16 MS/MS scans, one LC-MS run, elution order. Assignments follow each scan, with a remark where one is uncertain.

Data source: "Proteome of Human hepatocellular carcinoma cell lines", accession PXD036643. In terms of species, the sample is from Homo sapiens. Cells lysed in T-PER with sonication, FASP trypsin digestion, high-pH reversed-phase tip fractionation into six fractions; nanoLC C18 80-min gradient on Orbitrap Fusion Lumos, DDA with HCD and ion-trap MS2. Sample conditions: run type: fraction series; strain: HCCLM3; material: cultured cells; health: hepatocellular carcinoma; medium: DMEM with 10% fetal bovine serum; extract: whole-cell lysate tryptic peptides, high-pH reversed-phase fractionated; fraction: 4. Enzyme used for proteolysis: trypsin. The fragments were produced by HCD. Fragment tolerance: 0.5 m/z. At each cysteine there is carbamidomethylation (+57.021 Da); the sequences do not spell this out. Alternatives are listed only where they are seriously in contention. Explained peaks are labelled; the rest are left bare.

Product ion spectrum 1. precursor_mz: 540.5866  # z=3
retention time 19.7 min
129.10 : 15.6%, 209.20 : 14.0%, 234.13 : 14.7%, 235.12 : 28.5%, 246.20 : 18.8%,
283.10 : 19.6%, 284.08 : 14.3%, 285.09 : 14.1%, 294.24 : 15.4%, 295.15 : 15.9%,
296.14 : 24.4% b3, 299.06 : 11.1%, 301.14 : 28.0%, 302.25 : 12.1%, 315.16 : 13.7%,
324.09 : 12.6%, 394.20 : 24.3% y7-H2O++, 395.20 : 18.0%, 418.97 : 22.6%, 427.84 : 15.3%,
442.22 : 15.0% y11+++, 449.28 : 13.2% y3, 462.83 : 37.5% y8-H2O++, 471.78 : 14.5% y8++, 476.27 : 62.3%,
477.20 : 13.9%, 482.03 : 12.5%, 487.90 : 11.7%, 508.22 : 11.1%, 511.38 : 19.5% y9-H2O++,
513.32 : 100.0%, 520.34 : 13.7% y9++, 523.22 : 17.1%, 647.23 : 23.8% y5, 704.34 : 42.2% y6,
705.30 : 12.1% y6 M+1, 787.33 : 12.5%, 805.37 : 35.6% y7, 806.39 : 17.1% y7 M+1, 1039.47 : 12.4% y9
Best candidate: GTHVWPHTGPTNCR, probability 0.99
Molecular formula: C69H102N24O20S
Matched intensity: 36%
Cleavages seen: 7 of 13

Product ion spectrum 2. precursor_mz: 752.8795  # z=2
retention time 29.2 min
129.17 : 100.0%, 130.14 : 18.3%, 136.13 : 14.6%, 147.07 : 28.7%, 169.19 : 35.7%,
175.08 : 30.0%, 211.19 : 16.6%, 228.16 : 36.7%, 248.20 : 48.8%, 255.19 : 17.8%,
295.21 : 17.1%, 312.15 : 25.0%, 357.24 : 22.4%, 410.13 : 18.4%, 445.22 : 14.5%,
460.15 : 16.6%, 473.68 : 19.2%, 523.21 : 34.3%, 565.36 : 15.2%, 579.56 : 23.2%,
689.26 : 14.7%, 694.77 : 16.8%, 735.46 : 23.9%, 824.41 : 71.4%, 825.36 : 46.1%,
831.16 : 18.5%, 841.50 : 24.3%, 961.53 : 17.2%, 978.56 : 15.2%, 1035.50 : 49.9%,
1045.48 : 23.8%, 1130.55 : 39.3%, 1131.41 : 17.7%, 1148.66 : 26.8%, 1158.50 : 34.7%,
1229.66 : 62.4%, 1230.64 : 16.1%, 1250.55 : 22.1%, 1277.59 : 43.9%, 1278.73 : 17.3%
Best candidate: none found

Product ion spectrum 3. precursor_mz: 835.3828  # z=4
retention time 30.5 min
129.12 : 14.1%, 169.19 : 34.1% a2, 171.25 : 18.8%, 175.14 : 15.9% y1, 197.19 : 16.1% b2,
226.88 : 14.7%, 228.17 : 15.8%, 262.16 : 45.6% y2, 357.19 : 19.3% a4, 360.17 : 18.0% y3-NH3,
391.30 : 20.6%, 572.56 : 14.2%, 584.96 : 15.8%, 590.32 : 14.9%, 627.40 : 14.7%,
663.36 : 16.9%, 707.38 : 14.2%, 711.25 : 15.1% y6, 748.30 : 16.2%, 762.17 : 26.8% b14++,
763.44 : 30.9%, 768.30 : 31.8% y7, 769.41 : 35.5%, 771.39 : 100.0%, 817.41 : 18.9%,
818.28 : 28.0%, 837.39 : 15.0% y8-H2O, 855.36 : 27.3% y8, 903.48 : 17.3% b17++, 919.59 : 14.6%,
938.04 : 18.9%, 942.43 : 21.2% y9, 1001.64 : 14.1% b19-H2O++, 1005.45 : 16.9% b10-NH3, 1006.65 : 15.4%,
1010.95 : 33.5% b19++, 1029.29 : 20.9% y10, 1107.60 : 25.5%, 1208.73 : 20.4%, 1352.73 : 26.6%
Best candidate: PVSTSLHQDGSQERPVSLTSTTSSSGSSCDSR selected as M+1, probability 0.90
Molecular formula: C131H217N43O57S
Matched intensity: 43%
Cleavages seen: 11 of 31

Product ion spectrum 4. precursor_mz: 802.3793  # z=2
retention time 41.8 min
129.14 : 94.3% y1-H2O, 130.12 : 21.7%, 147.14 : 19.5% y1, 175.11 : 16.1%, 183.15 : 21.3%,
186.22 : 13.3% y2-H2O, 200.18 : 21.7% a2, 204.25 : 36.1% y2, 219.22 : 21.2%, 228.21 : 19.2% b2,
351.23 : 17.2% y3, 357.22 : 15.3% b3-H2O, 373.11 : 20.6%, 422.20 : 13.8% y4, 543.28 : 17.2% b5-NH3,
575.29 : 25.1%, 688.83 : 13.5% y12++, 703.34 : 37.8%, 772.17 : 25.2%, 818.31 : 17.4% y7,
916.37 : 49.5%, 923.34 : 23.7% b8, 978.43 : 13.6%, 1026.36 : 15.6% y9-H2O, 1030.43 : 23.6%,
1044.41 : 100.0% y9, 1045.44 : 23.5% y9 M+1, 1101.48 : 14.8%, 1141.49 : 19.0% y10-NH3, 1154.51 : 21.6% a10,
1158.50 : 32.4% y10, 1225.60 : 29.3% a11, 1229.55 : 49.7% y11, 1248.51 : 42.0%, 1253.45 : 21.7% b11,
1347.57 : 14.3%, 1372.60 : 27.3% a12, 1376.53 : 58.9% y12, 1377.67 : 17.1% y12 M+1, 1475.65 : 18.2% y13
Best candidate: KVFANPEDCVAFGK with a sodium ion in place of a proton (+21.982 Da); the site is not settled, probability 0.90

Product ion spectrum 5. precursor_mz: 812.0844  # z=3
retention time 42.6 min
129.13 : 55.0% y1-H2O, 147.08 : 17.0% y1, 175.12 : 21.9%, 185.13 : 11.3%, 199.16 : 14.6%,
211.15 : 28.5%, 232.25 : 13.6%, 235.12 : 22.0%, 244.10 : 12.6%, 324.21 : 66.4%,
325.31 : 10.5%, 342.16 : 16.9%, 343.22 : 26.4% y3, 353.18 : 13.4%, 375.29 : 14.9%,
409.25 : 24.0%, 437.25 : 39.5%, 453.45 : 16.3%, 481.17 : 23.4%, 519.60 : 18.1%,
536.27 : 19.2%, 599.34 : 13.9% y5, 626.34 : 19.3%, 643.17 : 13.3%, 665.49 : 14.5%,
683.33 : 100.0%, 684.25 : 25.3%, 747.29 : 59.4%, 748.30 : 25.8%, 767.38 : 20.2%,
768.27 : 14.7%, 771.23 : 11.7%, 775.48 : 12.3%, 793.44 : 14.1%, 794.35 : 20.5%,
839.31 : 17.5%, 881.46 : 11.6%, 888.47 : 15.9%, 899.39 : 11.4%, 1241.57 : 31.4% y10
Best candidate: IKPHLM(+15.99)SQELPEDWDKQPVK, probability 0.85; or something unlisted, probability 0.15
Molecular formula: C109H172N28O33S
Matched intensity: 15%
Cleavages seen: 4 of 19

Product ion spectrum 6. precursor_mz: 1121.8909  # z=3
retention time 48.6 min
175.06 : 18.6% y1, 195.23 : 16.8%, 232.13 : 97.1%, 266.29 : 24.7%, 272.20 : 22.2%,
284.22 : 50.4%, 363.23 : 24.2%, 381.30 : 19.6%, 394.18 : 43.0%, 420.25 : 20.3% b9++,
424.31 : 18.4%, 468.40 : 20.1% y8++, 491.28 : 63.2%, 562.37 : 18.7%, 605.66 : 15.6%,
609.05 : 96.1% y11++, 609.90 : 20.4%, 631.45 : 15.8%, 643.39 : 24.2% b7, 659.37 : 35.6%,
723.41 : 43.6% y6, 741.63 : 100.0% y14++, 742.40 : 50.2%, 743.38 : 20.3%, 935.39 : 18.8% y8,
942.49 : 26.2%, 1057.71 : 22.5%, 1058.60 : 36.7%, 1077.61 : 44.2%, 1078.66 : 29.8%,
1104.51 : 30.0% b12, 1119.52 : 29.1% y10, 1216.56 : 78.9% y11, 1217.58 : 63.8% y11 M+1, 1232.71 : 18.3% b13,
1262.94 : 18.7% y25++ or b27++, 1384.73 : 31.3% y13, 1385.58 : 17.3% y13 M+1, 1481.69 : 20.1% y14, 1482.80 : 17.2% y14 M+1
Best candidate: SKEAAVGVPPPAQPAPGEPTPPAPPSPDWTSSSR selected as M+1, probability 0.90
Molecular formula: C149H228N40O49
Matched intensity: 48%
Cleavages seen: 11 of 33

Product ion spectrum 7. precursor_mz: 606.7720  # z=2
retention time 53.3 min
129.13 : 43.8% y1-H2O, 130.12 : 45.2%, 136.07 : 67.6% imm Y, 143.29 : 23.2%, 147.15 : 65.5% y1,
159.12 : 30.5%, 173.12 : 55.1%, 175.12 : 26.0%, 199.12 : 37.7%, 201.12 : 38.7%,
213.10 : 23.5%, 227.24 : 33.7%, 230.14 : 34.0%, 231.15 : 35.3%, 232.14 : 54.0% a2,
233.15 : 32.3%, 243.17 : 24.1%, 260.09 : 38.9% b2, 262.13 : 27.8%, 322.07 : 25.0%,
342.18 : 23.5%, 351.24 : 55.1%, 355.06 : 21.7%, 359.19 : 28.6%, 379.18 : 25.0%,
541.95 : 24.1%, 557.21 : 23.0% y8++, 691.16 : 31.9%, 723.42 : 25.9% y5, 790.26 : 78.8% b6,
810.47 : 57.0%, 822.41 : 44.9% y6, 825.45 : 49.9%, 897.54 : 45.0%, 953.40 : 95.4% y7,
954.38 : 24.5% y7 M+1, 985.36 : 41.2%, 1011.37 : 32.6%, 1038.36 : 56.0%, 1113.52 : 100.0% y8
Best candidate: VCMVYDLYK plus a sodium ion in place of a proton (+21.982 Da), site not determined, probability 0.90

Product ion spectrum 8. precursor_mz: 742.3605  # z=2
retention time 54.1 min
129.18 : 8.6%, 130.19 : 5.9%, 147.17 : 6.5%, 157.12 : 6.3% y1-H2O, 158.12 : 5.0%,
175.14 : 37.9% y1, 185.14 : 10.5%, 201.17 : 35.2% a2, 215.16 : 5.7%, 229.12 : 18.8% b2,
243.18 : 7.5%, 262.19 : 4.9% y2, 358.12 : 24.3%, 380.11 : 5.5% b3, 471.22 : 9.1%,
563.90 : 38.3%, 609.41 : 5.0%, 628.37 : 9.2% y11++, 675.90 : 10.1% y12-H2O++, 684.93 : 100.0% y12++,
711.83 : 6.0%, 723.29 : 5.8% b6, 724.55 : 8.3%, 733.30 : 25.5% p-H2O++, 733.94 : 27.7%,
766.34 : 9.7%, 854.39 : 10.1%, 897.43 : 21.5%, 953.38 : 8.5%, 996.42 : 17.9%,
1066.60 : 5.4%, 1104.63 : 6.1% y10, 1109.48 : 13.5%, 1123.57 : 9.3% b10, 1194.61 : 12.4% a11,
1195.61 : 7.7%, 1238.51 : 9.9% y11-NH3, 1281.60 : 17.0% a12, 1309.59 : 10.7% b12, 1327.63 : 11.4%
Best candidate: DIELVMSQANVSR and a sodium ion in place of a proton (+21.982 Da), position not fixed by the fragments, probability 0.90

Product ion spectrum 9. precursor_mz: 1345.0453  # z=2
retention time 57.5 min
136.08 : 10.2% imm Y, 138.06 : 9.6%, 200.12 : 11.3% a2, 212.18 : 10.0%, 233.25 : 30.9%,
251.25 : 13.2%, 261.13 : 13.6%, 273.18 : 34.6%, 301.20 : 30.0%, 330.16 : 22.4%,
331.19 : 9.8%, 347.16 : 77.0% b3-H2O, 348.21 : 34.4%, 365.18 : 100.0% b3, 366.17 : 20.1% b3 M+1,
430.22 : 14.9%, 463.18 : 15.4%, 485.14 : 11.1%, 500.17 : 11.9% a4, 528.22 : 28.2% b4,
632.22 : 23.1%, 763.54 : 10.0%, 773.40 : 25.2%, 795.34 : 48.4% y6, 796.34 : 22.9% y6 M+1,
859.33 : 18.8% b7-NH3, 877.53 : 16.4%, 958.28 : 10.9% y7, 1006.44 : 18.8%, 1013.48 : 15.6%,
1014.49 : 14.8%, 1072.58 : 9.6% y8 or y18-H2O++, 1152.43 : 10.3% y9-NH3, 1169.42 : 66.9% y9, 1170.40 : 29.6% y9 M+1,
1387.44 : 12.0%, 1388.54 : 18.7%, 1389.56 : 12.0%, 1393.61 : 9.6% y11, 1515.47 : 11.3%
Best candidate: NLHYFNSDSFASHPNYPYSDEY with a sodium ion in place of a proton (+21.982 Da) (unlocalised), probability 0.40; or something unlisted, probability 0.60

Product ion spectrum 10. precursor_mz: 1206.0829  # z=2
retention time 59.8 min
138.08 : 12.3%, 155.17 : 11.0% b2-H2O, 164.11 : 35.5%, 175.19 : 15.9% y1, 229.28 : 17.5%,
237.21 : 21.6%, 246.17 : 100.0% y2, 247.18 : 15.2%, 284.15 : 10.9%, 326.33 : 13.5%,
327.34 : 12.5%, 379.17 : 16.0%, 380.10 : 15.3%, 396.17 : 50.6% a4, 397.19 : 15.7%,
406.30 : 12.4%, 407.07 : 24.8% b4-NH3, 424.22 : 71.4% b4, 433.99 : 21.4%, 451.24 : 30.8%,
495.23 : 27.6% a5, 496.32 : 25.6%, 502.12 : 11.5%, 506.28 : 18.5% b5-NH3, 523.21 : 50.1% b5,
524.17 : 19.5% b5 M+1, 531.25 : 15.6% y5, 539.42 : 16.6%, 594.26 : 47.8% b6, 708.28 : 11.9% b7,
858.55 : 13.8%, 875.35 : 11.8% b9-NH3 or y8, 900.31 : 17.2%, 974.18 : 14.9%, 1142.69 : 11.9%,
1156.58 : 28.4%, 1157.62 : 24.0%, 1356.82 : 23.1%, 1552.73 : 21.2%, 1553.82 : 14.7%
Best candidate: N(+0.98)GNHVANSPVSIM(+15.99)VVQSEIGDAR, probability 0.65; or NGN(+0.98)HVANSPVSIM(+15.99)VVQSEIGDAR, probability 0.20; or something unlisted, probability 0.15
The fragments leave the site open.

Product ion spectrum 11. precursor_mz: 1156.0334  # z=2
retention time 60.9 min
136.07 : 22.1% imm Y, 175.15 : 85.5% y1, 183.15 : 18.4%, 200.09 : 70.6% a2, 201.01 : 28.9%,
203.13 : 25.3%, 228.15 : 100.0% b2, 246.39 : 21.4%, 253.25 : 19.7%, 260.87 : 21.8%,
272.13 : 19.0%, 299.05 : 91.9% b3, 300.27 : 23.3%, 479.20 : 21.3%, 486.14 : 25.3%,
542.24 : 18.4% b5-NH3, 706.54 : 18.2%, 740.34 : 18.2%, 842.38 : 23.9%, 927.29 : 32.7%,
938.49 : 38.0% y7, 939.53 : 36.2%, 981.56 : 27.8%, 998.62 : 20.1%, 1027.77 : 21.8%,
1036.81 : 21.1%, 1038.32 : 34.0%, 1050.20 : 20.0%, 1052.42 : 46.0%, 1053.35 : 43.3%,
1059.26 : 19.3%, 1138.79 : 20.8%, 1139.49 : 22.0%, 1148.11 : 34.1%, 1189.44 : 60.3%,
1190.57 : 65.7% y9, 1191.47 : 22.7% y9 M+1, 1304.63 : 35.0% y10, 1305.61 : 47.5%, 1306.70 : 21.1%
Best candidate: NLAMEATYINHN(+0.98)FSQQCLR, probability 0.50; or NLAMEATYIN(+0.98)HNFSQQCLR, probability 0.25; or NLAMEATYINHNFSQ(+0.98)QCLR, probability 0.05; or NLAMEATYINHNFSQQ(+0.98)CLR, probability 0.05
The fragments leave the site open.

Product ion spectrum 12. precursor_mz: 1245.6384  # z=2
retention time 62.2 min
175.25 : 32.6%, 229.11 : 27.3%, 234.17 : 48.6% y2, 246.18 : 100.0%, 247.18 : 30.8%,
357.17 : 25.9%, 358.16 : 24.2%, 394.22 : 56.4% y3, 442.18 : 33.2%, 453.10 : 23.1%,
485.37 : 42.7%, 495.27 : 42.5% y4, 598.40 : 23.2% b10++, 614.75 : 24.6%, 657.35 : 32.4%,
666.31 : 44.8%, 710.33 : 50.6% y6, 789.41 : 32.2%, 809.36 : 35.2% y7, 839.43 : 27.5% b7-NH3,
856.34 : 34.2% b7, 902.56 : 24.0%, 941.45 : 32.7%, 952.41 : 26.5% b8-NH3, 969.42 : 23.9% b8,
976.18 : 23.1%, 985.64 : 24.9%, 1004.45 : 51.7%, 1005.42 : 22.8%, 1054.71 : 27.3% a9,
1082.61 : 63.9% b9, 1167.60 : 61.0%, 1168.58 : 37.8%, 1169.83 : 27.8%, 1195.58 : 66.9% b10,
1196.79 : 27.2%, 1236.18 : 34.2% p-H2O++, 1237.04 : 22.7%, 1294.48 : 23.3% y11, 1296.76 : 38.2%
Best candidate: TRLENQNLLIQVEEVSQTCSK selected as M+1, probability 0.99
Molecular formula: C103H177N31O38S
Matched intensity: 40%
Cleavages seen: 9 of 20

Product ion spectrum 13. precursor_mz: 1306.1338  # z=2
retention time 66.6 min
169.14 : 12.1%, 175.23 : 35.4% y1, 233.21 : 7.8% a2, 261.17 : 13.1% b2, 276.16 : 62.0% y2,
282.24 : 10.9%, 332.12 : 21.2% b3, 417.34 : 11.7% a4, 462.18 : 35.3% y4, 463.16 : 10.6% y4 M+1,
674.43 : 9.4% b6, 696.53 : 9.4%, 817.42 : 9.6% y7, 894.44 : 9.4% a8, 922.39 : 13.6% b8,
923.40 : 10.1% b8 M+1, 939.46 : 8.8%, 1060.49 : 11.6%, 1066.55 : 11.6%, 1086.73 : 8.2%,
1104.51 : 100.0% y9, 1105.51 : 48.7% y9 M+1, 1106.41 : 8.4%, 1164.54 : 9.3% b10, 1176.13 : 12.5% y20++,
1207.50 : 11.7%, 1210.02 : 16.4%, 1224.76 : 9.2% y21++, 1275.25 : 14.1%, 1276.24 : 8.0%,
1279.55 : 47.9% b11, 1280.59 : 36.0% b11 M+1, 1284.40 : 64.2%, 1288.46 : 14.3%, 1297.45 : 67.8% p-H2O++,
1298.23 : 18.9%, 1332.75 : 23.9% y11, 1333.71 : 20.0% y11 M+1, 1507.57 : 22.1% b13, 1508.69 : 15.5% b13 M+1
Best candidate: YPALTKPENQDIDWTLLEGETR plus a sodium ion in place of a proton (+21.982 Da), site not determined, probability 0.90

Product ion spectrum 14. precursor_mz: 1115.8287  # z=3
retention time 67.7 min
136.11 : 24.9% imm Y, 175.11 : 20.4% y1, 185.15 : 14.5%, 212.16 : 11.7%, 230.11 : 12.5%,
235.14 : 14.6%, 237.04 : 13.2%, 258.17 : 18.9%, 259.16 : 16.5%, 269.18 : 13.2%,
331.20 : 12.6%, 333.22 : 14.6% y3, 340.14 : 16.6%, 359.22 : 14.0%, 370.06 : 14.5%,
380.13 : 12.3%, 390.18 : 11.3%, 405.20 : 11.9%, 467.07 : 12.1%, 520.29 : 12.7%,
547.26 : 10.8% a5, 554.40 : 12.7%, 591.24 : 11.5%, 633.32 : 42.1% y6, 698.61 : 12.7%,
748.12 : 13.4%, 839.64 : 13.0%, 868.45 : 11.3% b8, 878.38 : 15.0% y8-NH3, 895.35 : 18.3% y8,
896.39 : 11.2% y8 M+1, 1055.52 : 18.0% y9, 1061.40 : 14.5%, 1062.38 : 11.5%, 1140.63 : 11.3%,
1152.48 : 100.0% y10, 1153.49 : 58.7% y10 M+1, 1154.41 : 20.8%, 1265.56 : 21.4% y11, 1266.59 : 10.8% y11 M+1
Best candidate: GM(+15.99)QELGVHPDQETYTDYVIPCFDSVNSAR selected as M+1, probability 0.90
Molecular formula: C143H214N38O51S2
Matched intensity: 52%
Cleavages seen: 8 of 28

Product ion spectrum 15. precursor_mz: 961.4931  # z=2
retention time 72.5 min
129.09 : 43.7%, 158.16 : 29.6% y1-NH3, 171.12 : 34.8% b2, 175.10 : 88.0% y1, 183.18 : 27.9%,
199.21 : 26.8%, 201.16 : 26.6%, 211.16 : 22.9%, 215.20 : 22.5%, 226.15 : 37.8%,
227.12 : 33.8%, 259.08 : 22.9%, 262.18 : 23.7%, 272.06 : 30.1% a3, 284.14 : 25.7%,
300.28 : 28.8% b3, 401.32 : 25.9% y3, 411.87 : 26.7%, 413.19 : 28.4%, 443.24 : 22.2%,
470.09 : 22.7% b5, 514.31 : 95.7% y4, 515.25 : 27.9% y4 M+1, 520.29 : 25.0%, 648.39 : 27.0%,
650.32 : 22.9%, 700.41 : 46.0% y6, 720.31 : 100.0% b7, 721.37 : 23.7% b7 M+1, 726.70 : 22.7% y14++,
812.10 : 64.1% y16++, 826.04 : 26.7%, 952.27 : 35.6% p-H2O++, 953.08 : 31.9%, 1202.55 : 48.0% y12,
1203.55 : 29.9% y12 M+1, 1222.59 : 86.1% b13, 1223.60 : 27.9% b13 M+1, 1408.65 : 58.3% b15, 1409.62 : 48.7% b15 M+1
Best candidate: AVEGLLDATSGADADLLLR with a sodium ion in place of a proton (+21.982 Da); the site is not settled, probability 0.40; or something unlisted, probability 0.60

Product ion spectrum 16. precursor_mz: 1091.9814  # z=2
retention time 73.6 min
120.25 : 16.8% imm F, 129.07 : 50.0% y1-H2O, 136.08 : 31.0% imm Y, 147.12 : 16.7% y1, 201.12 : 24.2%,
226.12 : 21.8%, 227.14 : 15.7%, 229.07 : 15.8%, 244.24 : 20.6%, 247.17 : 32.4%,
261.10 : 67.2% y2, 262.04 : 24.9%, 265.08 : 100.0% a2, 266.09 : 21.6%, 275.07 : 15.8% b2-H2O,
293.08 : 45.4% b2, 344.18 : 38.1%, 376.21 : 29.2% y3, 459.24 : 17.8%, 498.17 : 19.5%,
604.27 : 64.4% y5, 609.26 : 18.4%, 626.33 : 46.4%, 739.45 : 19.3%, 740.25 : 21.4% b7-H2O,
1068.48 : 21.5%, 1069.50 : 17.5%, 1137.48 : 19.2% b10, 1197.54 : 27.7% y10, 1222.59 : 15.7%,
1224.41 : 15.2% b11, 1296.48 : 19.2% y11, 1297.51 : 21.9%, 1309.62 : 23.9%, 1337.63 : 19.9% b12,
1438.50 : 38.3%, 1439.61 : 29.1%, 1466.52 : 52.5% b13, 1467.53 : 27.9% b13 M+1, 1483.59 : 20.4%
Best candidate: EYFGGFGEVESIELPMDNK with a sodium ion in place of a proton (+21.982 Da) (unlocalised), probability 0.90